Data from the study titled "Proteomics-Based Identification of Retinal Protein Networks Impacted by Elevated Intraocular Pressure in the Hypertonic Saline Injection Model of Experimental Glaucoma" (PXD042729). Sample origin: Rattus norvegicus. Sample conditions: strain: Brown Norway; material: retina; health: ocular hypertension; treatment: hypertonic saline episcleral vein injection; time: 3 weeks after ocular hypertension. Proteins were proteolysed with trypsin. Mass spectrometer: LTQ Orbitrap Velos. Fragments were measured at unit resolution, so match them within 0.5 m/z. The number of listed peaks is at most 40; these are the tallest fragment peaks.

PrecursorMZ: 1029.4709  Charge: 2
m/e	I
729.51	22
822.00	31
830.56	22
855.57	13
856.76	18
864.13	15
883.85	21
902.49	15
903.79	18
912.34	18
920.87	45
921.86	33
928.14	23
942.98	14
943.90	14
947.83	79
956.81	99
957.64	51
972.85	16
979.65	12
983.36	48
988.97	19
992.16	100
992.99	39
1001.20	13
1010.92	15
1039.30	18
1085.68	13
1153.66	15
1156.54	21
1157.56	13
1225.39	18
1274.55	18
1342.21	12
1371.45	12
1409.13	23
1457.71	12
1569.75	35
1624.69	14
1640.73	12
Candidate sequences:
1. RLQN[Deamidated]GEQEEAGAGDLAAEAAG - moderate
2. RLQ[Deamidated]NGEQEEAGAGDLAAEAAG - very low
3. RLQNGEQ[Deamidated]EEAGAGDLAAEAAG - very low
These differ only in where the modification sits.
Neutral mass: 2056.927 Da
Fragment ions (best match): 902.49: y_11 | 920.87: b_18 2+ | 956.81: b_19 2+ or b_8 | 992.16: b_20 2+ | 1085.68: b_9 | 1156.54: b_10 | 1157.56: b_10 13C | 1569.75: b_15 | 1640.73: b_16